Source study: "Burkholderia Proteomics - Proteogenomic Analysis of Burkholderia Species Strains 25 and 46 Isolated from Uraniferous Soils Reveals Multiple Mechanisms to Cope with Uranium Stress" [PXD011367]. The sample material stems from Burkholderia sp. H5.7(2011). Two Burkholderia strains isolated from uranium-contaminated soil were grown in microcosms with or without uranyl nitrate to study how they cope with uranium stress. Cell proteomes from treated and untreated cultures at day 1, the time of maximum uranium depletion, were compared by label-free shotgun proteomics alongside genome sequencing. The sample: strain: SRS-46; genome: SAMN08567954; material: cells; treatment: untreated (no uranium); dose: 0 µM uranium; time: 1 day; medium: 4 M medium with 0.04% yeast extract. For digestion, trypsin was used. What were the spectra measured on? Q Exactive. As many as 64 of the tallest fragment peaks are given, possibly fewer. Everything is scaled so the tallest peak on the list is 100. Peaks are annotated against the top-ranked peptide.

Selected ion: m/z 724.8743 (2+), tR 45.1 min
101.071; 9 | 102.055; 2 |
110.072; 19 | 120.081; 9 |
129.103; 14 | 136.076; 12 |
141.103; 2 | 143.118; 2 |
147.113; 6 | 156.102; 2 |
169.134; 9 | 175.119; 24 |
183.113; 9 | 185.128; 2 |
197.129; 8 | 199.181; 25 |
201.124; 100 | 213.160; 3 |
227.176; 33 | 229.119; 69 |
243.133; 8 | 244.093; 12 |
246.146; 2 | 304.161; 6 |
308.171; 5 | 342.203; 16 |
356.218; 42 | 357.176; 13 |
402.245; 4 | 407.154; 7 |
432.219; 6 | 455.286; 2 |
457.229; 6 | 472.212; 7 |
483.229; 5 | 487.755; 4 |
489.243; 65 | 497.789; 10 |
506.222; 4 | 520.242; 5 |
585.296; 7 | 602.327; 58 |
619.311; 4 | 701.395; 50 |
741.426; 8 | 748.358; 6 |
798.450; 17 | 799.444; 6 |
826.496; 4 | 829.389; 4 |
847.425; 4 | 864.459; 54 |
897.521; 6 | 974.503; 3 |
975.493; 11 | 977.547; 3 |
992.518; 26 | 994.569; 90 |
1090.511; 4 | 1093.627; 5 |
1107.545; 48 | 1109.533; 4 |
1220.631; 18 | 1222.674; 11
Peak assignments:
201.124: a2
229.119: b2
489.243: y4
602.327: y5
864.459: y7
701.395: y6
1107.545: y9
227.176: internal IL
992.518: y8
199.181: internal IL-CO
175.119: y1
1220.631: y10
342.203: b3
357.176: internal LDQ
244.093: internal DQ
136.076: immonium Y
975.493: y8-NH3
101.071: immonium Q
407.154: internal DQY
472.212: y4-NH3
304.161: y2
748.358: b6
457.229: b4
432.219: y3
520.242: internal LDQY
506.222: internal DQYV
1090.511: y9-NH3
847.425: b7
487.755: y8-H2O²⁺
213.160: internal VI
974.503: y8-H2O
102.055: immonium E
Best match: DILDQYVIGQER
Reliability: very strong, 99%
Formula: C63H101N17O22; Error: +2.3 ppm; Share of listed intensity explained: 68%; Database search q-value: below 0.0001; Precursor neutral mass: 1447.734 Da; Residues whose order the peaks leave open: D1-I2